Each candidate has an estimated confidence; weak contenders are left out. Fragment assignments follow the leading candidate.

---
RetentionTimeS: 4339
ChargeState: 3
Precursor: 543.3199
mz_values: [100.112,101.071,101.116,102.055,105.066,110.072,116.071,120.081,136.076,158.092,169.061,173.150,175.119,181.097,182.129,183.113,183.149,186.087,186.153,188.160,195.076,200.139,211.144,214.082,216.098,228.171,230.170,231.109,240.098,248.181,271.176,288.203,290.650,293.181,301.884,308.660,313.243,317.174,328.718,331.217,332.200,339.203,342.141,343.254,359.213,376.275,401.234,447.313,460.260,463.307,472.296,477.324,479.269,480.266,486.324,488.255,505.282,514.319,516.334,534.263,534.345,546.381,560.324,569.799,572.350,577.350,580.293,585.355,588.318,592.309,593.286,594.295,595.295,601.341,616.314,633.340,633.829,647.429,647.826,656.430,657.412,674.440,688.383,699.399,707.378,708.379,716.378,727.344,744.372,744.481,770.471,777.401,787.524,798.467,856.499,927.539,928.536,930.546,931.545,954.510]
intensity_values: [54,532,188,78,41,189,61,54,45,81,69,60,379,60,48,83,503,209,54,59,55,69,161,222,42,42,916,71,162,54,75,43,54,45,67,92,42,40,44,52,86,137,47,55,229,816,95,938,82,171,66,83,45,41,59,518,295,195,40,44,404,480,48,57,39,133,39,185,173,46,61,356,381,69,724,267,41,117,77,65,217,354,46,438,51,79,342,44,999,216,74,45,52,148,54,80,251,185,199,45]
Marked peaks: 376.275 = y1, 447.313 = y2, 546.381 = y3, 674.440 = y4, 787.524 = y5, 359.213 = b1, 488.255 = b2, 616.314 = b3, 744.372 = b4, 954.510 = b6, 656.430 = y4-H2O, 657.412 = y4-NH3, 727.344 = b4-NH3, 331.217 = a1, 460.260 = a2, 588.318 = a3, 716.378 = a4, 339.203 = internal-QPL, 101.071 = Q immonium, 102.055 = E immonium, 230.170 = whole tag
Leading candidate: [+229.1629]-EEQQPLQVAK[+229.1629] - secure, 99%
Elemental formula: C66[13C]8H124N16[15N]2O22; Theoretical neutral mass: 1626.9347 Da; Precursor mass error: +2.0 ppm; Matched intensity: 46%; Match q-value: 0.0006; Source protein: Synaptopodin-2 (Synpo2, Q91YE8); Position in protein: 26-35; Precursor neutral mass: 1626.938 Da
Likely co-fragmented peptide: [+229.1629]-GNLANVIR, 2+, precursor 543.34. Ions: 175.119 = y1, 288.203 = y2, 401.234 = b2, 514.319 = b3, 572.350 = y5, 585.355 = b4, 699.399 = b5, 798.467 = b6

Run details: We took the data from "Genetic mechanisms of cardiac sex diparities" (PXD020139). Biological source: Mus musculus. Sample details: material: heart; mixed conditions: sexes and strains or genotypes in one TMT set; fraction: 3. Digestion of the proteins employed trypsin. Instrument used: Q Exactive HF. Fragmentation used: HCD.